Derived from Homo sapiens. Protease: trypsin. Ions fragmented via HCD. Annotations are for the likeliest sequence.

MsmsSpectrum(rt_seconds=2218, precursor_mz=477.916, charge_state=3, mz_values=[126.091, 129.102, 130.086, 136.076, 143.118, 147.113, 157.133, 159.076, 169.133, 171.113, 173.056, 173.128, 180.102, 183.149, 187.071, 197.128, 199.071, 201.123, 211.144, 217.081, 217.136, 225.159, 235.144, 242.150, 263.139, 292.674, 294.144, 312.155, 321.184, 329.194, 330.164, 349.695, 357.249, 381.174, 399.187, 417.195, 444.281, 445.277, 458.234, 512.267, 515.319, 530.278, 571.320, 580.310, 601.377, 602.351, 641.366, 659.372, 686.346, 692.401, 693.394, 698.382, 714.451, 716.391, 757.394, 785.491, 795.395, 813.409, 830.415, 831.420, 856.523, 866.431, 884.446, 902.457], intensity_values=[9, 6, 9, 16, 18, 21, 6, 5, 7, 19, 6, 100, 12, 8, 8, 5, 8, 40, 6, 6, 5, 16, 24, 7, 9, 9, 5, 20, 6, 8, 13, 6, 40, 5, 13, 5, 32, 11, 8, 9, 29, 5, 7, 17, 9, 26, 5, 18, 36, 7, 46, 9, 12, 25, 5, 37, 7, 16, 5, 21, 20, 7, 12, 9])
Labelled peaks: 147.113 y1+; 357.249 y3+; 444.281 y4+; 515.319 y5+; 602.351 y6+; 659.372 y7+; 716.391 y8+; 831.420 y9+; 902.457 y10+; 201.123 b2+; 330.164 b3+; 417.195 b4+; 530.278 b5+; 129.102 y1-H2O+; 130.086 y1-NH3+; 292.674 y6-H2O++; 641.366 y7-H2O+; 321.184 y7-H2O++; 698.382 y8-H2O+; 349.695 y8-H2O++; 813.409 y9-H2O+; 884.446 y10-H2O+; 312.155 b3-H2O+; 399.187 b4-H2O+; 512.267 b5-H2O+; 173.128 a2+; 159.076 int(SA); 173.056 int(DG); 183.149 int(PI-CO); 187.071 int(AD); 199.071 int(ES-H2O); 211.144 int(PI); 217.081 int(ES)
Candidate: SLESLADGGSASPIK
Estimated confidence: 99%
Not ruled out: nothing close
PTMs: none
Molecular formula: C60H102N16O24
Bond coverage: 12 of 14
Protein: Fanconi anemia group E protein (FANCE, Q9HB96)
Position in protein: 238-252
Organism: Homo sapiens
Precursor neutral mass: 1430.726 Da
Stretches of unproven order: S1-L2, P13-I14